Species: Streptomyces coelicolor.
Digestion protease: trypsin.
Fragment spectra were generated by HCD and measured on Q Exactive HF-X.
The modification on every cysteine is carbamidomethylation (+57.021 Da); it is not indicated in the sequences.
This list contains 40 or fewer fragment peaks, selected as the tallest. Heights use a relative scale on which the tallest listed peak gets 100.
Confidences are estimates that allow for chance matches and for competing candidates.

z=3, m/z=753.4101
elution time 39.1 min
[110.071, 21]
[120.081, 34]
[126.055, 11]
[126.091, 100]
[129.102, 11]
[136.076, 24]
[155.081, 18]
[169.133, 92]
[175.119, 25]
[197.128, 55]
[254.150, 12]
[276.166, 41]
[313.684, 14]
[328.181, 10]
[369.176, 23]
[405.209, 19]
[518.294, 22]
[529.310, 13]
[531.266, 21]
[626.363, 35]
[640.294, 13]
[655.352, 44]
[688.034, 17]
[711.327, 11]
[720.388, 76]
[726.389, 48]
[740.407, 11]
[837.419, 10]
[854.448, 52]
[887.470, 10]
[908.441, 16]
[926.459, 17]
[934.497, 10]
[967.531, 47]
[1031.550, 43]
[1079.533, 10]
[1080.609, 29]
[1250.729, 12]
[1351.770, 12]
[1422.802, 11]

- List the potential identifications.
  VPPGVDAAEATK[Acetyl]LLQAHLETR
Reliability: firm

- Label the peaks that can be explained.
  110.071: imm H, 126.091: imm K(ac)-NH3, 155.081: int PG, 169.133: a2, 175.119: y1, 197.128: b2, 254.150: int PGV, 276.166: y2, 328.181: y5²⁺, 369.176: int PGVD, 405.209: y3, 518.294: y4, 655.352: y5, 688.034: y19³⁺, 720.388: y20³⁺, 726.389: y6, 837.419: y7-NH3, 854.448: y7, 967.531: y8, 1031.550: y19²⁺, 1080.609: y9, 1250.729: y10, 1351.770: y11, 1422.802: y12